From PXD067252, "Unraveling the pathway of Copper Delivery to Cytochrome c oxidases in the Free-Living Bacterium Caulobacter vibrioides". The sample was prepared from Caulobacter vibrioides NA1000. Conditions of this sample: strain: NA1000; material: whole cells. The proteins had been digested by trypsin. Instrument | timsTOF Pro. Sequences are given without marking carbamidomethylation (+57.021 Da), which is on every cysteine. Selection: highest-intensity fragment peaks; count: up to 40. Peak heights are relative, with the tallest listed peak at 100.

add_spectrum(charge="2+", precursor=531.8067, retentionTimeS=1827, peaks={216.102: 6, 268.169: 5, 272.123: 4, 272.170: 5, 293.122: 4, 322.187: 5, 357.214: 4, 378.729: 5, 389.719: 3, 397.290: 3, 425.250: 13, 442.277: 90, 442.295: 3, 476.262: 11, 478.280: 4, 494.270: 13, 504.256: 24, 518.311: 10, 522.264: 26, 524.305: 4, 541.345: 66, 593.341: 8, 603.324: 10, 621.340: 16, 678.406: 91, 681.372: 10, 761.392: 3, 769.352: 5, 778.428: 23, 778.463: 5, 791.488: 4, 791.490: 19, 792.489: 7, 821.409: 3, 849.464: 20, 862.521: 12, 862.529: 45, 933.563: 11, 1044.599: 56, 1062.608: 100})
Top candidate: EAALHVPGIR
Confidence: 99%
Mods: none; Monoisotopic mass: 1061.5982 Da; Precursor mass error: +0.6 ppm; Share of listed intensity explained: 70%; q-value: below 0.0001; Stretches of unproven order: P7-R10
What each peak is:
- 272.123: b3
- 322.187: internal ALH
- 425.250: y4-NH3
- 442.277: y4
- 494.270: a5
- 504.256: b5-H2O
- 522.264: b5
- 541.345: y5
- 593.341: a6
- 603.324: b6-H2O
- 621.340: b6
- 678.406: y6
- 791.488: y7
- 862.529: y8
- 933.563: y9
- 1062.608: parent
Probably mixed in: SQAPYFVPR, charge 2, m/z 532.78; its peaks: y2 272.170, y4 518.311, y5 681.372, y6 778.428, y7 849.464